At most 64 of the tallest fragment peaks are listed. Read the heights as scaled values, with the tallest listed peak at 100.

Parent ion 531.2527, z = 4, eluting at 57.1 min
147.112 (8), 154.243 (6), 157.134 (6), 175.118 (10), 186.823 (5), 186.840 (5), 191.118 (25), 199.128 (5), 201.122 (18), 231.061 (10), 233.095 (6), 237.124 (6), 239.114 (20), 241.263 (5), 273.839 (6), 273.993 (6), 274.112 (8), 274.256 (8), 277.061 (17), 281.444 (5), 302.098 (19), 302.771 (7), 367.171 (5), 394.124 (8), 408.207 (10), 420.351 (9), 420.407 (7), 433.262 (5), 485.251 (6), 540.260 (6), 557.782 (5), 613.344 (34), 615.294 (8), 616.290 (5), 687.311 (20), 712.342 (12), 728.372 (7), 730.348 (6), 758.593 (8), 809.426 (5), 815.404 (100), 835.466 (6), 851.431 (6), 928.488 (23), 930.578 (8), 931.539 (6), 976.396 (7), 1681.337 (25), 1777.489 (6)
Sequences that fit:
* AFTHTATYDDAISDYFRK: 90%
Mods: none; Molecular formula: C96H136N24O31; Precursor mass error: +0.6 ppm; Backbone bonds with an ion: 8 of 17; Source protein: Bifunctional purine biosynthesis protein ATIC (BEST:GH11240, Q9VC18); Protein positions: 176-193; Species: Drosophila melanogaster; Precursor neutral mass: 2120.982 Da; Residues whose order the peaks leave open: A1-T7, D10-A11, Y15-R17
Ion assignments: {"y1": 147.112, "a2": 191.118, "internal-IS": 201.122, "internal-DD": 231.061, "internal-TH": 239.114, "internal-DDA": 302.098, "internal-YDD": 394.124, "y6^2+": 408.207, "y3-NH3": 433.262, "b5-H2O": 540.260, "y9^2+": 557.782, "y4": 613.344, "y10^2+": 615.294, "b7-H2O": 712.342, "y5": 728.372, "b7": 730.348, "y6": 815.404, "y7": 928.488}

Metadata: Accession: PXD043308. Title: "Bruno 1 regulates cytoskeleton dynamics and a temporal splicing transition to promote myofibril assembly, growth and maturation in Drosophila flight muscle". This sample is of Drosophila melanogaster origin. Sample details: material: flight muscle. Proteolytic enzyme: trypsin. Instrument: Q Exactive HF; fragmentation: HCD.